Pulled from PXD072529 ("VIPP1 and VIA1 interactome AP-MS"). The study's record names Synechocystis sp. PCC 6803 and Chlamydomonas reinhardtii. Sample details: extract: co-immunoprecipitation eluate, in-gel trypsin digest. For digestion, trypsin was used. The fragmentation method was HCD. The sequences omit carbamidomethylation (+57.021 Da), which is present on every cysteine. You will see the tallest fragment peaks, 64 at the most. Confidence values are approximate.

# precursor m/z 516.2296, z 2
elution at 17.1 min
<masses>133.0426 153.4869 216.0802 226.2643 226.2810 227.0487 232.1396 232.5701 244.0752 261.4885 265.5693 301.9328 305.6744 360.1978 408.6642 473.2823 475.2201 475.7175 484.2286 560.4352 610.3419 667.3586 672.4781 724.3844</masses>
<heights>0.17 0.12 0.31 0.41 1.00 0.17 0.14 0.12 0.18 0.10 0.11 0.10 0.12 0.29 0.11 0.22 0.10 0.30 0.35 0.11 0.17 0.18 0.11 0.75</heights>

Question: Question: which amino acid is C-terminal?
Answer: R = arginine.

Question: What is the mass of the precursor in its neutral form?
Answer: (m/z − 1.00728) × 2 = 1030.445 Da.

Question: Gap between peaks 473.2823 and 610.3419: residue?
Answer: The match is histidine (H): gap 137.0596, residue mass 137.0589.

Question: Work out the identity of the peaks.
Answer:
y2 232.1396
y3 360.1978
y4 473.2823
y5 610.3419
y5++ 305.6744
y6 667.3586
y7 724.3844
b2-CH4SO 244.0752
a1 133.0426
parent-CH4SO++ 484.2286

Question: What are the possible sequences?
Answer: CM(ox)GGHIQGR, very strong, 99%

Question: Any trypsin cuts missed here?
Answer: No missed sites.

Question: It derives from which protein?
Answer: Fructose-1,6-bisphosphatase class II (A0A499Q5H8, Chlamydomonas reinhardtii), residues 302 to 310 (not unique: other genes encoding it, 1).